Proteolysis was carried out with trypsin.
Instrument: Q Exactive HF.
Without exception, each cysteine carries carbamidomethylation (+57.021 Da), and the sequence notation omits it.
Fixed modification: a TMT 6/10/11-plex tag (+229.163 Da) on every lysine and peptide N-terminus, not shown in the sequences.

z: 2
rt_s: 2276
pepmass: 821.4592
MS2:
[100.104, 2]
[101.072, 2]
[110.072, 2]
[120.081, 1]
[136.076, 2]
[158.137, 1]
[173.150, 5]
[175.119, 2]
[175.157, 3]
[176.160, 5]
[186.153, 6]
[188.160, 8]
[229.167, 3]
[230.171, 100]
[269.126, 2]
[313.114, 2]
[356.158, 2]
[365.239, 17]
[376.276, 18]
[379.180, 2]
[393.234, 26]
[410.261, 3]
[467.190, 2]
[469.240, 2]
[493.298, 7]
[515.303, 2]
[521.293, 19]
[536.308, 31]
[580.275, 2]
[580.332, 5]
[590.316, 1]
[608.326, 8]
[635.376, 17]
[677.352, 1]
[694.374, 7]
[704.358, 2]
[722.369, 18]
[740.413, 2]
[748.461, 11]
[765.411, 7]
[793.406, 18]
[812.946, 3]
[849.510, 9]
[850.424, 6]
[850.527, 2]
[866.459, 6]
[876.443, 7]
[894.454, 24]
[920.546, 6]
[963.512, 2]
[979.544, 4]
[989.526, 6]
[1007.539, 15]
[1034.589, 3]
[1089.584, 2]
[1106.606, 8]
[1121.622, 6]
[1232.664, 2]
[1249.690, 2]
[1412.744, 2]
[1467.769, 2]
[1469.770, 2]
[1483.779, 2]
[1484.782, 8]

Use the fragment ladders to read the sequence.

Precursor: m/z 821.4592; charge: 2+; neutral mass: 1640.904 Da.

From the C-terminus, the y series, with water plus one proton (19.018) as its origin:
y1 376.276: +357.258 = K(+229.16)
y2 536.308: +160.032 = C(+57.02)
y3 635.376: +99.068 = V
y4 748.461: +113.085 = L/I
y5 849.510: +101.049 = T
y6 920.546: +71.036 = A
y7 1034.589: +114.043 = N
y8 1121.622: +87.033 = S
y9 1249.690: +128.068 = Q
From: last y ion; to: whole peptide (MH+); difference: 392.22 = Y with the terminal +229.16

b series (read from the N-terminus; start 1.007, a proton):
b1 393.234: +392.227 = Y with the terminal +229.16
b2 521.293: +128.059 = Q
b3 608.326: +87.033 = S
b4 722.369: +114.043 = N
b5 793.406: +71.037 = A
b6 894.454: +101.048 = T
b7 1007.539: +113.085 = L/I
b8 1106.606: +99.067 = V
Difference between MH+ less water and the last b ion: 517.29 = a gap consistent with C(+57.02) + K(+229.16)

The spectrum matches YQSNATLVCK, whose calculated mass is 1640.896 Da. Note that the steps do not separate L from I.

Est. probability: 99%
Fragment ions:
- y1, 376.28
- y2, 536.31
- y3, 635.38
- y4, 748.46
- y5, 849.51
- y6, 920.55
- y7, 1034.59
- y8, 1121.62
- y9, 1249.69
- b1, 393.23
- b2, 521.29
- b3, 608.33
- b4, 722.37
- b5, 793.41
- b6, 894.45
- b7, 1007.54
- b8, 1106.61
- y9-NH3, 1232.66
- b3-H2O, 590.32
- b4-H2O, 704.36
- b6-H2O, 876.44
- b7-H2O, 989.53
- b8-NH3, 1089.58
- a1, 365.24
- a2, 493.30
- a3, 580.33
- a4, 694.37
- a5, 765.41
- a6, 866.46
- a7, 979.54
- precursor-NH3++, 812.95
- immonium Q, 101.07
- immonium Y, 136.08
- tag ion, 230.17